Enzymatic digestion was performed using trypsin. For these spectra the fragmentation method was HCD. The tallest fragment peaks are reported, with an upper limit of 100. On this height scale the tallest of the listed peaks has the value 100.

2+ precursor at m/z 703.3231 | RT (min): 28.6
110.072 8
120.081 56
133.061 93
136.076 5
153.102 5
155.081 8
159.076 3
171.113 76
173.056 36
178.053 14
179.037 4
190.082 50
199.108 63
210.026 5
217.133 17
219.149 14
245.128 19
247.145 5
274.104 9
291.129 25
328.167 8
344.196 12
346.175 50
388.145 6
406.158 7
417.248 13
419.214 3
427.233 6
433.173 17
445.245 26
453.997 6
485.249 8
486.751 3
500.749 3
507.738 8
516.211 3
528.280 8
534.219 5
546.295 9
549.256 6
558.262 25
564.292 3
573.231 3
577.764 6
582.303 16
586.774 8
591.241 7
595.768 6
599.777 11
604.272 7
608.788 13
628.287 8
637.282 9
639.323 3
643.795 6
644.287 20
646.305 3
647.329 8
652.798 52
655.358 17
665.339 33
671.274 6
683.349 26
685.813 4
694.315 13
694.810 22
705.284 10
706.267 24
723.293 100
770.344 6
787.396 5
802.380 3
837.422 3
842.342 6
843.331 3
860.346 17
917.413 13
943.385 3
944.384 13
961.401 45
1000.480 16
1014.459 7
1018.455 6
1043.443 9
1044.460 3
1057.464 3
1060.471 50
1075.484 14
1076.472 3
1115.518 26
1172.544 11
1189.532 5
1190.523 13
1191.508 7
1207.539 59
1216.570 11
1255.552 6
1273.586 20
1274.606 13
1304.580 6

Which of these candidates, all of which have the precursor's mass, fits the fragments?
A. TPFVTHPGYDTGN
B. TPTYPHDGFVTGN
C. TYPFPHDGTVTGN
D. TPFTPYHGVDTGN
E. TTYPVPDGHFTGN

A, TPFVTHPGYDTGN. The counts of b and y ions that match are 26 for A, 13 for B, 11 for C, 18 for D and 10 for E.

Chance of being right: 0.99
Ion assignments: immonium H = 110.072, immonium F = 120.081, y1 = 133.061, immonium Y = 136.076, internal PG = 155.081, internal TG = 159.076, a2 = 171.113, y2-NH3 = 173.056, y2 = 190.082, b2 = 199.108, internal PF-CO = 217.133, internal FV-CO = 219.149, internal PF = 245.128, internal FV = 247.145, y3-NH3 = 274.104, y3 = 291.129, b3-H2O = 328.167, internal PFV = 344.196, b3 = 346.175, y4-H2O = 388.145, y4 = 406.158, a4 = 417.248, b8²⁺ = 419.214, b4-H2O = 427.233, internal PGYD = 433.173, b4 = 445.245, internal FVTH = 485.249, b9²⁺ = 500.749, b5-H2O = 528.280, internal PGYDT = 534.219, b5 = 546.295, b10-H2O²⁺ = 549.256, b10²⁺ = 558.262, internal PFVTH = 582.303, internal PGYDTG = 591.241, b11-H2O²⁺ = 599.777, y11²⁺ = 604.272, b11²⁺ = 608.788, b12-H2O²⁺ = 628.287, y12-H2O²⁺ = 643.795, y12-NH3²⁺ = 644.287, y12²⁺ = 652.798, a6 = 655.358, b6-H2O = 665.339, b6 = 683.349, precursor-H2O²⁺ = 694.315, precursor-NH3²⁺ = 694.810, y7-H2O = 705.284, y7-NH3 = 706.267, y7 = 723.293, b8 = 837.422, y8-H2O = 842.342, y8-NH3 = 843.331, y8 = 860.346, y9-H2O = 943.385, y9-NH3 = 944.384, y9 = 961.401, b9 = 1000.480, y10-NH3 = 1043.443, y10 = 1060.471, b10 = 1115.518, y11-H2O = 1189.532, y11-NH3 = 1190.523, y11 = 1207.539, b11 = 1216.570, b12 = 1273.586, y12 = 1304.580